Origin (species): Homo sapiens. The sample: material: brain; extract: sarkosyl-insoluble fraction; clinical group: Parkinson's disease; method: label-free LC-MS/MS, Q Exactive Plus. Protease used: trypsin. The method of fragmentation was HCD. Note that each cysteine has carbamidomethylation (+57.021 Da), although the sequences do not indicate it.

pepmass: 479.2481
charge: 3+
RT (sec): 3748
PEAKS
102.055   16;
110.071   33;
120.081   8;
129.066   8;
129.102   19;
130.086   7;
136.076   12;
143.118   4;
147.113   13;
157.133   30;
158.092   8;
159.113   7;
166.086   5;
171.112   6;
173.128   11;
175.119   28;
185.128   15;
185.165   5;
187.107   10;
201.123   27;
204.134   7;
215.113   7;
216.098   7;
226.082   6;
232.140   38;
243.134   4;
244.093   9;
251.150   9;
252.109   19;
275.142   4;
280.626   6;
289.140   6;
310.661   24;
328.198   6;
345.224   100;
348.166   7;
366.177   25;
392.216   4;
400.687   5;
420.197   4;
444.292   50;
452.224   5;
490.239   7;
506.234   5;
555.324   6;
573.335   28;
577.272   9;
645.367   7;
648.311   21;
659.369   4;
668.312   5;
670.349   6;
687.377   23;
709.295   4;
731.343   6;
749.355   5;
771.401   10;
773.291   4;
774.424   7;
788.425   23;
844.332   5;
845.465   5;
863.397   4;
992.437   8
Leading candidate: DIHNPATNEVIGR - very high
Mods: none
Elemental formula: C60H98N20O21
Intensity explained: 69%
Bonds covered: 9 of 12
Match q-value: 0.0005
Protein match: Methylmalonate-semialdehyde/malonate-semialdehyde dehydrogenase [acylating], mitochondrial (ALDH6A1, Q02252)
Taxon: Homo sapiens
Cleavage: one end was not made by the enzyme
Labelled peaks:
- 345.224: y3
- 444.292: y4
- 232.140: y2
- 110.071: immonium H
- 175.119: y1
- 573.335: y5
- 201.123: a2
- 366.177: b3
- 687.377: y6
- 788.425: y7
- 648.311: b6
- 252.109: internal HN
- 102.055: immonium E
- 771.401: y7-17
- 577.272: b5
- 244.093: internal NE
- 251.150: internal IH
- 158.092: y1-17
- 992.437: b9
- 348.166: b3-18
- 216.098: internal TN
- 215.113: y2-17
- 226.082: internal NE-18
- 289.140: b5^2+
- 731.343: b7-18
- 328.198: y3-17
- 280.626: b5-17^2+
- 171.112: internal IG
- 555.324: y5-18
- 670.349: y6-17
- 749.355: b7
- 143.118: internal IG-28
- 863.397: b8
- 420.197: internal HNPA